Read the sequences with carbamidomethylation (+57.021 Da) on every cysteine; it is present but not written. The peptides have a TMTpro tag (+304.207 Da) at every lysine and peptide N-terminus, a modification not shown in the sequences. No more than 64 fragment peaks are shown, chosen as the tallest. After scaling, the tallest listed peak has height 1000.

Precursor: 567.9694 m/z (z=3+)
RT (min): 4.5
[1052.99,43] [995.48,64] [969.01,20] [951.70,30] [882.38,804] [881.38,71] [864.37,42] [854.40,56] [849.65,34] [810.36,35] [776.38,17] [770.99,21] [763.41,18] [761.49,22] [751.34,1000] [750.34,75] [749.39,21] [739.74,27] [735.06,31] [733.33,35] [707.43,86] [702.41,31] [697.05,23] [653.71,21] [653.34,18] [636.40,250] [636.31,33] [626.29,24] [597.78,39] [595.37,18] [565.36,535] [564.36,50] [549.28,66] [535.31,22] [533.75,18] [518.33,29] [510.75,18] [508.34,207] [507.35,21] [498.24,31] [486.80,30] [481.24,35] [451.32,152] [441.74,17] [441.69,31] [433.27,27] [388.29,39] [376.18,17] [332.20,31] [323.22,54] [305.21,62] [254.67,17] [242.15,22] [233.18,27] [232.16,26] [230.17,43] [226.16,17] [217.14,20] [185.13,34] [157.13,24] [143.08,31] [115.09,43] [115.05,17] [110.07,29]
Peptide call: EDSDMLAAGGK
Reliability: 99%
Lower-ranked matches: none
Theoretical neutral mass: 1700.8900 Da; Intensity explained: 73%
Ion assignments:
[1052.99,43](?) [995.48,64](b6) [969.01,20](?) [951.70,30](?) [882.38,804](b5) [881.38,71](?) [864.37,42](b5-18) [854.40,56](?) [849.65,34](?) [810.36,35](?) [776.38,17](?) [770.99,21](?) [763.41,18](?) [761.49,22](?) [751.34,1000](b4) [750.34,75](?) [749.39,21](?) [739.74,27](?) [735.06,31](?) [733.33,35](b4-18) [707.43,86](y5) [702.41,31](?) [697.05,23](?) [653.71,21](?) [653.34,18](?) [636.40,250](y4) [636.31,33](b3) [626.29,24](?) [597.78,39](?) [595.37,18](?) [565.36,535](y3) [564.36,50](?) [549.28,66](b2) [535.31,22](?) [533.75,18](?) [518.33,29](?) [510.75,18](?) [508.34,207](y2) [507.35,21](?) [498.24,31](?) [486.80,30](?) [481.24,35](?) [451.32,152](y1) [441.74,17](?) [441.69,31](?) [433.27,27](?) [388.29,39](?) [376.18,17](?) [332.20,31](?) [323.22,54](?) [305.21,62](tag ion) [254.67,17](y2^2+) [242.15,22](?) [233.18,27](?) [232.16,26](?) [230.17,43](?) [226.16,17](y1^2+) [217.14,20](?) [185.13,34](internal LA) [157.13,24](internal LA-28) [143.08,31](internal AA) [115.09,43](internal AA-28) [115.05,17](internal GG) [110.07,29](?)

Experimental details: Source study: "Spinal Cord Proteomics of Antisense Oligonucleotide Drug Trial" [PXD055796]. Organism(s): Homo sapiens. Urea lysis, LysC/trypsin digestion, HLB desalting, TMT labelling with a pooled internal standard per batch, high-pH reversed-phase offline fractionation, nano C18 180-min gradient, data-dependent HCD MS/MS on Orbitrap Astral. Recorded for this sample: run type: fraction series; material: spinal cord tissue; extract: high-pH reversed-phase peptide fraction; fraction: 55. The proteins were cleaved with trypsin. Peptides were fragmented with HCD and the spectra were recorded on Orbitrap Astral.